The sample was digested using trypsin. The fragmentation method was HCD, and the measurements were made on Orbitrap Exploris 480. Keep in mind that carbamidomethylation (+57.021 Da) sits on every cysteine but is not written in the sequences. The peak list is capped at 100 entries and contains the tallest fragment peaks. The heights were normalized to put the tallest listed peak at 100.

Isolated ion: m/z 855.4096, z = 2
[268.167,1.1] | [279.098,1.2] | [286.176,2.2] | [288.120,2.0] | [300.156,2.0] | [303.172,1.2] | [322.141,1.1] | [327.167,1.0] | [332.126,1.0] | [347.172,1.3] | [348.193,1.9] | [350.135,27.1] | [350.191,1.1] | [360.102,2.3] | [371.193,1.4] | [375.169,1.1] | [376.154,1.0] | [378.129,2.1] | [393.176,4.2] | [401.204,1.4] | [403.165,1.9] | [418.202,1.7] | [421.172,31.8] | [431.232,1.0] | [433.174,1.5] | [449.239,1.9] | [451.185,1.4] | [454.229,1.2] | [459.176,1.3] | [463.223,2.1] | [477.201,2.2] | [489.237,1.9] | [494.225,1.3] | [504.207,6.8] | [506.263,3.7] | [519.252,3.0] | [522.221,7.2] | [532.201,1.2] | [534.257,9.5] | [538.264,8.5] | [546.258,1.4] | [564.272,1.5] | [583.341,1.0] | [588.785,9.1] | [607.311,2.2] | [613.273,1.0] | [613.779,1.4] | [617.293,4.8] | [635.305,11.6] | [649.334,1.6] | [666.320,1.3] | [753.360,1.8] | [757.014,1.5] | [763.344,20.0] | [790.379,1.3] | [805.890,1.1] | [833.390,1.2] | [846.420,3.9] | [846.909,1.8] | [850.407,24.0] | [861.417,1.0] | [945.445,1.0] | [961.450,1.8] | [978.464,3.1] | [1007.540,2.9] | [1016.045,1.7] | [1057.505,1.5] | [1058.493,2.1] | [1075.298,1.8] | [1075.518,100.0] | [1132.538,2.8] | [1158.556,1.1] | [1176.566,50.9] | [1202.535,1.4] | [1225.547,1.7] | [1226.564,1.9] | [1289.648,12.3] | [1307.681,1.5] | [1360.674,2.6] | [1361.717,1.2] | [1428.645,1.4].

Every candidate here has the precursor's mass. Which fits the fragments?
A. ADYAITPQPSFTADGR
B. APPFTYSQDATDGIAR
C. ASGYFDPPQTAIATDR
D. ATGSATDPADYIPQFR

A, that is, ADYAITPQPSFTADGR. The b and y ions that match come to 17 for A, 0 for B, 1 for C and 1 for D.

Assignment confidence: 99%
Peak annotations:
347.172  y3
418.202  y4
519.252  y5
666.320  y6
753.360  y7
850.407  y8
978.464  y9
1075.518  y10
538.264  y10^2
1176.566  y11
588.785  y11^2
1289.648  y12
1360.674  y13
350.135  b3
421.172  b4
534.257  b5
635.305  b6
1057.505  y10-H2O
1058.493  y10-NH3
1158.556  y11-H2O
332.126  b3-H2O
403.165  b4-H2O
617.293  b6-H2O
322.141  a3
393.176  a4
506.263  a5
607.311  a6
268.167  internal AIT-H2O
279.098  internal DY
286.176  internal AIT
288.120  internal TAD
327.167  internal TPQ
348.193  internal YAI
449.239  internal YAIT
463.223  internal DYAI